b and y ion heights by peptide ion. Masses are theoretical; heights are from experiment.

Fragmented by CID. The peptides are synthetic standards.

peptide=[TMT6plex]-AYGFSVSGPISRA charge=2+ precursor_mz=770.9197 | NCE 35
300.677 3 y6++
301.207 39 b1
333.188 3 y3
437.243 7 y9++
446.272 2 y4
464.271 31 b2
521.292 27 b3
539.288 3 y11++
543.325 11 y5
600.346 21 y6
620.820 1 y12++
668.361 41 b4
687.378 50 y7
726.396 100 b12++
755.393 55 b5
786.447 19 y8
854.461 49 b6
873.479 46 y9
941.493 46 b7
998.514 47 b8
1020.547 25 y10
1077.569 83 y11
1095.567 2 b9
1208.651 21 b10
1240.632 79 y12
1295.683 6 b11

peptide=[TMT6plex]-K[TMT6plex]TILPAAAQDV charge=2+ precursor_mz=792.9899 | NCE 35
361.172 1 y3
432.209 1 y4
506.352 2 b5++
541.871 16 b6++
577.389 30 b7++
587.428 3 b1
612.908 30 b8++
671.336 21 y7
676.937 49 b9++
688.476 3 b2
734.450 100 b10++
784.420 8 y8
801.560 7 b3
914.644 47 b4
1082.734 7 b6
1153.771 7 b7
1224.808 10 b8

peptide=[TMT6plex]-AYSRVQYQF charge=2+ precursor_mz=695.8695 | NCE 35
294.145 2 y2
301.207 8 b1
354.206 6 b4++
403.740 2 b5++
457.208 2 y3
464.271 9 b2
467.769 13 b6++
549.301 16 b7++
551.303 5 b3
613.330 100 b8++
707.404 3 b4
806.472 4 b5
840.436 2 y6
927.468 8 y7
934.531 7 b6
1090.532 14 y8
1097.594 6 b7
1225.653 1 b8

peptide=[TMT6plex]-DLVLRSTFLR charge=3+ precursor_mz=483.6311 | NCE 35
175.119 30 y1
288.203 5 y2
345.197 62 b1
390.230 5 y6++
413.771 35 b5++
435.271 18 y3
446.772 7 y7++
457.287 8 b6++
458.281 38 b2
496.306 6 y8++
507.811 12 b7++
536.319 18 y4
552.848 100 y9++
557.350 77 b3
581.345 78 b8++
623.351 98 y5
637.887 87 b9++
670.434 18 b4
1161.683 4 b8

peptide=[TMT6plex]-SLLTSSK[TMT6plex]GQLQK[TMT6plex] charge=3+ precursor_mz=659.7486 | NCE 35
317.202 3 b1
376.276 10 y1
401.753 1 y5++
430.286 4 b2
504.334 9 y2
543.370 4 b3
580.382 100 y6++
588.374 6 b7++
616.884 8 b8++
617.418 9 y3
623.898 5 y7++
644.418 7 b4
667.414 4 y8++
680.914 15 b9++
717.938 11 y9++
731.450 2 b5
737.456 6 b10++
745.477 3 y4
774.480 11 y10++
801.485 17 b11++
802.498 10 y5
818.482 30 b6
831.022 9 y11++
1159.756 1 y6

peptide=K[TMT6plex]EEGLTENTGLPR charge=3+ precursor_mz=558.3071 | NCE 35
175.119 3 y1
272.172 43 y2
329.188 1 y6++
337.190 1 b4++
385.256 13 y3
393.709 12 y7++
442.277 13 y4
444.255 16 b6++
487.308 5 b2
500.775 7 y9++
508.777 17 b7++
529.285 4 y10++
543.325 13 y5
565.798 2 b8++
593.807 3 y11++
616.350 19 b3
644.833 19 b10++
657.368 9 y6
658.328 4 y12++
673.372 4 b4
701.375 100 b11++
749.901 3 b12++
786.456 12 b5
887.504 7 b6

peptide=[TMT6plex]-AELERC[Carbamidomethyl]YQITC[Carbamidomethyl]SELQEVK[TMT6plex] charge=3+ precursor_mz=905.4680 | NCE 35
301.207 3 b1
376.276 31 y1
414.742 4 b5++
430.250 11 b2
475.344 34 y2
494.758 2 b6++
543.334 5 b3
576.289 4 b7++
604.387 34 y3
640.319 27 b8++
661.845 1 y9++
672.377 14 b4
696.861 27 b9++
732.445 35 y4
747.385 22 b10++
782.416 5 y11++
827.400 21 b11++
828.478 7 b5
845.529 40 y5
863.948 3 y12++
870.916 19 b12++
935.437 100 b13++
943.963 1 y13++
974.572 11 y6
988.508 2 b6
991.979 59 b14++
1022.014 22 y14++
1056.009 60 b15++
1061.604 18 y7
1086.535 6 y15++
1120.530 80 b16++
1143.077 18 y16++
1151.572 6 b7
1170.064 41 b17++
1207.598 11 y17++
1221.635 13 y8
1279.630 72 b8
1322.682 17 y9
1392.714 12 b9
1435.766 4 y10
1493.762 5 b10
1563.825 2 y11
1653.793 2 b11
1869.867 3 b13
1886.919 1 y13
1982.951 2 b14

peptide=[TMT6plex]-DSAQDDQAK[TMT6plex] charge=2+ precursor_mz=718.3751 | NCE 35
345.197 25 b1
345.703 5 y4++
376.276 20 y1
432.229 13 b2
447.313 10 y2
467.246 8 y6++
503.266 10 b3
546.280 8 y8++
575.371 100 y3
631.325 10 b4
690.398 76 y4
746.352 92 b5
805.425 16 y5
861.379 90 b6
933.484 11 y6
989.437 9 b7
1004.521 10 y7
1060.474 16 b8
1091.553 22 y8

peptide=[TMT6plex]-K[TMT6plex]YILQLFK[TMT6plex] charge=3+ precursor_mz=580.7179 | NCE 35
294.218 5 b1++
375.749 21 b2++
376.276 21 y1
432.291 55 b3++
488.833 51 b4++
523.344 46 y2
552.863 100 b5++
587.428 4 b1
609.405 50 b6++
636.428 28 y3
682.939 11 b7++
750.491 2 b2
764.487 18 y4
863.576 4 b3
877.571 20 y5
976.660 4 b4
990.655 2 y6
1104.718 1 b5
1153.718 1 y7

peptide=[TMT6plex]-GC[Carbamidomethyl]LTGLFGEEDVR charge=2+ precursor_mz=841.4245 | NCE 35
274.187 42 y2
287.192 4 b1
389.214 7 y3
447.222 15 b2
518.257 17 y4
560.306 18 b3
561.775 3 y10++
618.317 2 y11++
647.299 3 y5
661.354 19 b4
698.332 1 y12++
704.321 17 y6
718.376 18 b5
831.460 27 b6
851.389 15 y7
964.473 5 y8
978.528 30 b7
1021.495 22 y9
1035.549 8 b8
1122.543 20 y10
1164.592 24 b9
1235.627 9 y11
1293.635 16 b10
1395.657 6 y12
1408.662 100 b11
1507.730 17 b12

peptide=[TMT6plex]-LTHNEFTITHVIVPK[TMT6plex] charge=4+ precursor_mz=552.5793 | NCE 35
237.168 6 y2++
291.184 1 b3++
348.206 4 b4++
376.276 5 y1
412.727 7 b5++
473.328 63 y2
475.256 39 b10+++
486.261 4 b6++
508.279 100 b11+++
536.785 23 b7++
542.985 3 y12+++
572.397 13 y3
578.996 67 b13+++
581.361 2 b3
611.347 1 b14+++
618.898 2 y9++
643.851 3 b9++
685.481 14 y4
692.432 6 y10++
712.380 8 b10++
756.953 3 y11++
761.914 12 b11++
784.549 1 y5
818.456 12 b12++
867.991 7 b13++

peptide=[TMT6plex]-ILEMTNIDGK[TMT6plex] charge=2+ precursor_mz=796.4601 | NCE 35
343.254 22 b1
376.276 7 y1
433.297 100 y2
456.338 17 b2
548.324 17 y3
585.381 35 b3
661.408 9 y4
716.421 18 b4
775.451 20 y5
817.469 10 b5
876.499 19 y6
931.512 17 b6
1007.539 26 y7
1044.596 16 b7
1136.582 16 y8
1159.623 85 b8
1216.645 3 b9
1249.666 29 y9

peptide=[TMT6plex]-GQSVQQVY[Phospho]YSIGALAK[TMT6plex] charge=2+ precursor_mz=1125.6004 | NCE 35
376.276 45 y1
415.250 21 b2
447.313 45 y2
502.282 35 b3
560.397 42 y3
601.351 59 b4
631.434 20 y4
647.836 2 y9++
688.456 99 y5
729.409 68 b5
801.540 38 y6
857.468 88 b6
874.963 1 y13++
888.572 59 y7
956.536 100 b7
982.508 3 y15++
1051.635 60 y8
1199.566 38 b8
1294.665 82 y9
1362.629 39 b9
1393.733 36 y10
1449.661 6 b10
1521.792 4 y11
1562.745 19 b11
1619.767 16 b12
1649.850 3 y12
1690.804 27 b13
1748.919 14 y13
1803.888 36 b14
1835.951 15 y14
1874.925 36 b15